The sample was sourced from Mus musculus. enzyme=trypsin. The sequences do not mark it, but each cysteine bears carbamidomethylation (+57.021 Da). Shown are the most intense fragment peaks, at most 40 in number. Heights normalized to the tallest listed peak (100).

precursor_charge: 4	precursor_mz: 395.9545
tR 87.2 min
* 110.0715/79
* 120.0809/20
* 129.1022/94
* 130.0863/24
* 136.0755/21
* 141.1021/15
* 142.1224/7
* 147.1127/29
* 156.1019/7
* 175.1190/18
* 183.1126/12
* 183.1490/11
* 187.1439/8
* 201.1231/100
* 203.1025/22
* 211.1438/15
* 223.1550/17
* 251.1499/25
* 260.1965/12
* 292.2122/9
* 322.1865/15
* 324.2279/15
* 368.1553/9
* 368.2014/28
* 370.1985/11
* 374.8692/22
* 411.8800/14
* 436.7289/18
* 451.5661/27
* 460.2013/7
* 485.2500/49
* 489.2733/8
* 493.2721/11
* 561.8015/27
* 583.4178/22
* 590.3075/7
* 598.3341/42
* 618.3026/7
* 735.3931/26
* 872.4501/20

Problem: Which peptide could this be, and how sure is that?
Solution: DLTEHLHHLYFR
Confidence in the match: 0.99

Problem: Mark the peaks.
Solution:
| m/z | ion |
|---|---|
| 201.1231 | a2 |
| 110.0715 | immonium H |
| 485.2500 | y3 |
| 598.3341 | y4 |
| 368.2014 | y5++ |
| 561.8015 | y8++ |
| 451.5661 | y10+++ |
| 735.3931 | y5 |
| 251.1499 | internal HL |
| 374.8692 | y8+++ |
| 136.0755 | immonium Y |
| 120.0809 | immonium F |
| 872.4501 | y6 |
| 436.7289 | y6++ |
| 175.1190 | y1 |
| 223.1550 | internal HL-CO |
| 322.1865 | y2 |
| 493.2721 | y7++ |
| 368.1553 | internal TEH |

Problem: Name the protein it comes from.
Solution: Lysosomal cobalamin transporter ABCD4 (Abcd4, O89016), residues 114 to 125.